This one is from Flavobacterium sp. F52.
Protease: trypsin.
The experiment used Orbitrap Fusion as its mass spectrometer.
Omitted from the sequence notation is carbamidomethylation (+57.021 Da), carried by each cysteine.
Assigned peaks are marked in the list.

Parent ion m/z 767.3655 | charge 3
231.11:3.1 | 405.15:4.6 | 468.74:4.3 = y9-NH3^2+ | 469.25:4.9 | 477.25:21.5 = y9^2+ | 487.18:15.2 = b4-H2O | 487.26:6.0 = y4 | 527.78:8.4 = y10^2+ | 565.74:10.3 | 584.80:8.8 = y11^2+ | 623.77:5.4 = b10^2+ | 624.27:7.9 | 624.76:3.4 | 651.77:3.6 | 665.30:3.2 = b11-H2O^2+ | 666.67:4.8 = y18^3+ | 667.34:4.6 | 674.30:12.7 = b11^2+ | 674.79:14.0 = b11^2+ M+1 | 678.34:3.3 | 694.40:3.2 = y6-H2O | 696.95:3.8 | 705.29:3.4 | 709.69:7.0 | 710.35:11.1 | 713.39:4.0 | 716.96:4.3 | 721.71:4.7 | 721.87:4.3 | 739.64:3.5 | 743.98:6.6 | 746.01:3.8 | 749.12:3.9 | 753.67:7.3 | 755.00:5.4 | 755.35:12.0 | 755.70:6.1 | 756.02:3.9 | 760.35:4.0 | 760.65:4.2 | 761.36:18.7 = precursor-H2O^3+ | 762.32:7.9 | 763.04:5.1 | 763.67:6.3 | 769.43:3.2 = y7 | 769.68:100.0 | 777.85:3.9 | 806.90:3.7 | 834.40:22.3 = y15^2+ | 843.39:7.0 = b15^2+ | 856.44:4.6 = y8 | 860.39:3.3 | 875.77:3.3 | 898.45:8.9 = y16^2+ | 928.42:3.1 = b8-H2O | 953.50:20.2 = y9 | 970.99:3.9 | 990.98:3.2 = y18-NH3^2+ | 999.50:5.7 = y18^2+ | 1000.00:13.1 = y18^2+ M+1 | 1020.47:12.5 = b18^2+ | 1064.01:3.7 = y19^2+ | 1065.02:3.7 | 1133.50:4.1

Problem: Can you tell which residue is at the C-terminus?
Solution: Lysine, symbol K.

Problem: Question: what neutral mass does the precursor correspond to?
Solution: Computed: 2299.075 Da. Method: (m/z − 1.00728) × 3.

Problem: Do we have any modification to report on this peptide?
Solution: Yep: acetylation on the N-terminus.

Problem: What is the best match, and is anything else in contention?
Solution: (ac)-METTKPESWNTPSGPKPENK (prob. 99%)